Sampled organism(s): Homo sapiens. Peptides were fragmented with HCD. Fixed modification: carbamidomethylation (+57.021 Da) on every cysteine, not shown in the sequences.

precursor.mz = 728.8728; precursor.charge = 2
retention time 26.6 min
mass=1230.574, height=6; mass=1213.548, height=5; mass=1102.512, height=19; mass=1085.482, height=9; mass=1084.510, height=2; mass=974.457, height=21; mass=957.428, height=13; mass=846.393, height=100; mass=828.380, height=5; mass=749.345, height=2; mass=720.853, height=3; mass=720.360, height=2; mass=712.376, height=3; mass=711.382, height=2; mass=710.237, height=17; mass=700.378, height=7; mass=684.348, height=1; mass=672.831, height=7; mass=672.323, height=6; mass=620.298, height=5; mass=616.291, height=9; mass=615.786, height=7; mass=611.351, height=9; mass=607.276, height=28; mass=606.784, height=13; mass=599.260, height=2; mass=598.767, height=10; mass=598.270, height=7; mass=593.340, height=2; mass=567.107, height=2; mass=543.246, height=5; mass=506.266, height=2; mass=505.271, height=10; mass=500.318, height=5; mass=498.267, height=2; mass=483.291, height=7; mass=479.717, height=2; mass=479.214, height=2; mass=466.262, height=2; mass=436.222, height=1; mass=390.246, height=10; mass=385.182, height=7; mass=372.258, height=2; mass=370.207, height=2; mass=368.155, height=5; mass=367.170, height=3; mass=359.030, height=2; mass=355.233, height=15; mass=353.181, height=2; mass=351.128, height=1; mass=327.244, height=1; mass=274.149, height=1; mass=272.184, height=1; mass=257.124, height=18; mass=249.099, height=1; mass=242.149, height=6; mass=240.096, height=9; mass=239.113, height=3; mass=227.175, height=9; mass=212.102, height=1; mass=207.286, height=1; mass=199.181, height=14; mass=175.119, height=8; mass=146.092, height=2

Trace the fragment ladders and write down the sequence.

Converting the precursor at m/z 728.8728 (2+) to neutral mass gives 1455.731 Da.

The y series is read from the C-terminus and starts from water plus a proton (19.018):
y1 175.119: +156.101 = R
y3 390.246: +215.127 = tentatively K + S, order unknown
y4 505.271: +115.025 = D
y5 620.298: +115.027 = D
y6 749.345: +129.047 = E
y7 846.393: +97.048 = P
y8 974.457: +128.064 = Q
y9 1102.512: +128.055 = Q
y10 1230.574: +128.062 = Q
Remaining mass between the last y ion and MH+: 226.16 = maybe L/I + L/I

The b ions, taken from the N-terminus, build up from a proton (1.007):
b2 227.175: +226.168 = maybe L/I + L/I
b3 355.233: +128.058 = Q
b4 483.291: +128.058 = Q
b5 611.351: +128.060 = Q

What the steps support is {226.168}QQQPEDD{215.127}R; they leave the rest open.

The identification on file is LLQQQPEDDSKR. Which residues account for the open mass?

226.168 Da is LL, whose residues add up to 226.168.
215.127 Da is SK, whose residues add up to 215.127.
The whole peptide comes to 1455.732 Da, against 1455.731 measured.

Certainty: confident, 99%
Fragment assignments:
ion	m/z
y1	175.119
a2	199.181
b2	227.175
int. LQ	242.149
int. QQ	257.124
b3	355.233
int. LQQ	370.207
int. QQQ	385.182
y3	390.246
b4-NH3	466.262
y8-NH3++	479.214
y8-NH3++ isotope	479.717
b4	483.291
int. LQQQ	498.267
y4	505.271
y9-NH3++	543.246
b5-H2O	593.340
y10-H2O++	606.784
y10-NH3++	607.276
b5	611.351
y10++	615.786
y10++ isotope	616.291
y5	620.298
y11++	672.323
y11++ isotope	672.831
precursor-NH3++	720.360
y6	749.345
y7-H2O	828.380
y7	846.393
y8-NH3	957.428
y8	974.457
y9-H2O	1084.510
y9-NH3	1085.482
y9	1102.512
y10-NH3	1213.548
y10	1230.574